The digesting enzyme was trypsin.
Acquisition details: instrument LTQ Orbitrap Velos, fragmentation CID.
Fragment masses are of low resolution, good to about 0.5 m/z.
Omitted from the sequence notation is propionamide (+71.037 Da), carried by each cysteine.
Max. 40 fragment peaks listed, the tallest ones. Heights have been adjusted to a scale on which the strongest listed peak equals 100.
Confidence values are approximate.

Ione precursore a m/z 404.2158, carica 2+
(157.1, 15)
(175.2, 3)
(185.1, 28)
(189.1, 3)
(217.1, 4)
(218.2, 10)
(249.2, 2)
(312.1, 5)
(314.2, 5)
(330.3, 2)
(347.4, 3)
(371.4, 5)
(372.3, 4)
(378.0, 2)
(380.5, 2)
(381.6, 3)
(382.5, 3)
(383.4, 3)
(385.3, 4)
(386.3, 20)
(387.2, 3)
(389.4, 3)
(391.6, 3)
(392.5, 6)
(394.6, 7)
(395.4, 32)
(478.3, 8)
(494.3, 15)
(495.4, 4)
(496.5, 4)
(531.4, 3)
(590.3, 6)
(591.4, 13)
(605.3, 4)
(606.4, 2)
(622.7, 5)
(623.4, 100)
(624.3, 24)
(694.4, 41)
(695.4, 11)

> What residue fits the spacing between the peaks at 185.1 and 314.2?
The residue mass of glutamate (E) is 129.0, which matches the gap of 129.1.

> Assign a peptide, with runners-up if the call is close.
IAEFEAK [almost certain, 99%]

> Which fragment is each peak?
ion	m/z
y2	218.2
y4	494.3
y5	623.4
y6	694.4
b2	185.1
b3	314.2
b5	590.3
y3-NH3	330.3
y5-H2O	605.3
a2	157.1
precursor-H2O++	395.4
y4 isotope	495.4
y5 isotope	624.3
y6 isotope	695.4

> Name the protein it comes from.
RNA methylase (CD630_17800, Q186Y7), residues 63 to 69.